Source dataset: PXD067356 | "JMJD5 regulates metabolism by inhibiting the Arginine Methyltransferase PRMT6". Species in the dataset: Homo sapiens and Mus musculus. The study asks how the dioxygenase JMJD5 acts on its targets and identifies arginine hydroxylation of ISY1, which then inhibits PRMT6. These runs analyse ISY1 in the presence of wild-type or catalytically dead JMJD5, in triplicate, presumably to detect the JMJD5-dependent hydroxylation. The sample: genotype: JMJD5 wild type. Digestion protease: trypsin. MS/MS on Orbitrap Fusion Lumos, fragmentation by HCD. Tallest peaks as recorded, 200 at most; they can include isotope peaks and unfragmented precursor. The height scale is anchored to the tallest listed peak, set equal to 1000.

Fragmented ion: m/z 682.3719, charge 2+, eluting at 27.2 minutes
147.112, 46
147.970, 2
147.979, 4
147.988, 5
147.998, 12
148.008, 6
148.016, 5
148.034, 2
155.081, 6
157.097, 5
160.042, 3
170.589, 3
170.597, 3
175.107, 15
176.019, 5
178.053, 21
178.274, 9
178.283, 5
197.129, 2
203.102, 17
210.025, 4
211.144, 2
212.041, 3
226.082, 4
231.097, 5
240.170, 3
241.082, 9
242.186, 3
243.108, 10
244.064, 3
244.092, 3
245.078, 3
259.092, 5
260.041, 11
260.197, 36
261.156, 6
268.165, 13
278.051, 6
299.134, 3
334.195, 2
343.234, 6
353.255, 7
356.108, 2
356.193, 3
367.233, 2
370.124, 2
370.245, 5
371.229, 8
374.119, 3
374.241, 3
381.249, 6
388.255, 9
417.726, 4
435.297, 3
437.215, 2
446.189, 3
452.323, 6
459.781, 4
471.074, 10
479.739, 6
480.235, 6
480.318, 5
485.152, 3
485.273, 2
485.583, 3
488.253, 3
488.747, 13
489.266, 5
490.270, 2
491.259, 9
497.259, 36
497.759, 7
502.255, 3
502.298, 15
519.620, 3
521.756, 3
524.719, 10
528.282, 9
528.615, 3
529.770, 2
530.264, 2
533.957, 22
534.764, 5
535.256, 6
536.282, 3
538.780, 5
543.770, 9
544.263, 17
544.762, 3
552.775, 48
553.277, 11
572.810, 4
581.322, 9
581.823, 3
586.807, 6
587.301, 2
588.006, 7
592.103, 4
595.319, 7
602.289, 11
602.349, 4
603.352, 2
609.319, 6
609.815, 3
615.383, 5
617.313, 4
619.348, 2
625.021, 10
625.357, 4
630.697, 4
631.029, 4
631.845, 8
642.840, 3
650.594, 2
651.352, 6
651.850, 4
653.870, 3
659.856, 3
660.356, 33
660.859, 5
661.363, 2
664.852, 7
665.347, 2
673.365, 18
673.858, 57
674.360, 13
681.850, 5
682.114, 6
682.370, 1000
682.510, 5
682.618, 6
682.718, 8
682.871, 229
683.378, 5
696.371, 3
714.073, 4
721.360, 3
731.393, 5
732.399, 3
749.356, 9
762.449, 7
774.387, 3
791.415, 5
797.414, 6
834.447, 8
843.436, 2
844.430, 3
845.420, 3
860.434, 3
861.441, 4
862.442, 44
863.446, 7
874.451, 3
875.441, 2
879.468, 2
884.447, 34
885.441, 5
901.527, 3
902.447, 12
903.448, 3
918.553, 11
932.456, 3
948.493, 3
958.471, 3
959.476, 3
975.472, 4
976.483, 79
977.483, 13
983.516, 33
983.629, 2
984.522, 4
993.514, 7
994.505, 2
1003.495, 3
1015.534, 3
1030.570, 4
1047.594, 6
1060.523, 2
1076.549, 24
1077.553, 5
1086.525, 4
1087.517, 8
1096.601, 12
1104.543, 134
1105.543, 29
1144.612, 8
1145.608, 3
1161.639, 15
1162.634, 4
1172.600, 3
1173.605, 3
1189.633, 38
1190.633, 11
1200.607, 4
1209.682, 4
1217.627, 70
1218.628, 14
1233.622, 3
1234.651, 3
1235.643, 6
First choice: TTNERFLNQIK, secure
Modified residues: none; Precursor mass error: +2.7 ppm; Explained intensity: 67%; Bonds covered: 10 of 10; Neutral mass: 1362.729 Da
Peaks accounted for: y1+ at 147.112 | a2+ at 175.107 | b2+ at 203.102 | int NE-H2O at 226.082 | y2-H2O+ at 242.186 | int NQ at 243.108 | int NE at 244.092 | y2+ at 260.197 | b3-H2O+ at 299.134 | int LNQ at 356.193 | y3-H2O+ at 370.245 | y3-NH3+ at 371.229 | y3+ at 388.255 | b4+ at 446.189 | y7++ at 459.781 | b8-H2O++ at 479.739 | b8-NH3++ at 480.235 | y4-NH3+ at 485.273 | b8++ at 488.747 | y4+ at 502.298 | b9-H2O++ at 543.770 | b9-NH3++ at 544.263 | b9-NH3++ 13C at 544.762 | b9++ at 552.775 | b9++ 13C at 553.277 | y9-NH3++ at 572.810 | y9++ at 581.322 | y9++ 13C at 581.823 | b5+ at 602.289 | b10++ at 609.319 | b10++ 13C at 609.815 | y5+ at 615.383 | y10++ at 631.845 | prec-H2O++ at 673.365 | prec-NH3++ at 673.858 | prec-NH3++ 13C at 674.360 | prec++ at 682.370 | a6+ at 721.360 | b6+ at 749.356 | y6+ at 762.449 | a7+ at 834.447 | b7-H2O+ at 844.430 | b7-NH3+ at 845.420 | b7+ at 862.442 | b7+ 13C at 863.446 | y7-NH3+ at 901.527 | y7+ at 918.553 | a8+ at 948.493 | b8-H2O+ at 958.471 | b8-H2O+ 13C at 959.476 | b8+ at 976.483 | b8+ 13C at 977.483 | y8-NH3+ at 1030.570 | y8+ at 1047.594 | a9+ at 1076.549 | a9+ 13C at 1077.553 | b9-H2O+ at 1086.525 | b9-NH3+ at 1087.517 | b9+ at 1104.543 | b9+ 13C at 1105.543 | y9-NH3+ at 1144.612 | y9-NH3+ 13C at 1145.608 | y9+ at 1161.639 | y9+ 13C at 1162.634 | a10+ at 1189.633 | a10+ 13C at 1190.633 | b10-NH3+ at 1200.607 | b10+ at 1217.627 | b10+ 13C at 1218.628